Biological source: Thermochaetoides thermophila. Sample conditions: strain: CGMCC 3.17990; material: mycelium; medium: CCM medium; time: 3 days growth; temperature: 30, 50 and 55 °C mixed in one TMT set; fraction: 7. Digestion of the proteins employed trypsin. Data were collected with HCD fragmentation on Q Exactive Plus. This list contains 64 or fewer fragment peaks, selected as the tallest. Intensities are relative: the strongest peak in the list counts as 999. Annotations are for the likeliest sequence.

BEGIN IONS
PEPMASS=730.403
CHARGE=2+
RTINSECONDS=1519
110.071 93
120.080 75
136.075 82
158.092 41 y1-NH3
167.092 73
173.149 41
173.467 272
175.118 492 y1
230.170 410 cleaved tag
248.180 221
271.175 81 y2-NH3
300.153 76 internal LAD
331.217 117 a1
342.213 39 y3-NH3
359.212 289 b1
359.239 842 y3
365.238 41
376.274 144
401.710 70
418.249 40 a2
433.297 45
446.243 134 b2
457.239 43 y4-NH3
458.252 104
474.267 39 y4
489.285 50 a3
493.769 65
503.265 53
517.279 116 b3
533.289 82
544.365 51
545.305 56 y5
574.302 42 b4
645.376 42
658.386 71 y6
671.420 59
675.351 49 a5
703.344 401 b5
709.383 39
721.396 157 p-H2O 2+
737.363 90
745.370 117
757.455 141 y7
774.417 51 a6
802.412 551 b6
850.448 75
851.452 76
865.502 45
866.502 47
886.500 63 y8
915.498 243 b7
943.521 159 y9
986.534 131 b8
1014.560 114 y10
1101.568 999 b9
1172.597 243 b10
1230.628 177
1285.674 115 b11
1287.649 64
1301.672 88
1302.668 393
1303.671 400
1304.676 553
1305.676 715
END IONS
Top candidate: [TMT6plex]-ESAGEVLADAIR (confidence 99%)
Mods: a TMT 6/10/11-plex tag on the N-terminus
Share of listed intensity explained: 59%
Cleavages seen: 11 of 11
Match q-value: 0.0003
Source protein: Sulfite reductase [NADPH] flavoprotein component-like protein (CTHT_0043350, G0S8T8)
Protein positions: 1454-1465
Protein's organism: Chaetomium thermophilum
Neutral mass: 1458.791 Da
Residues whose order the peaks leave open: none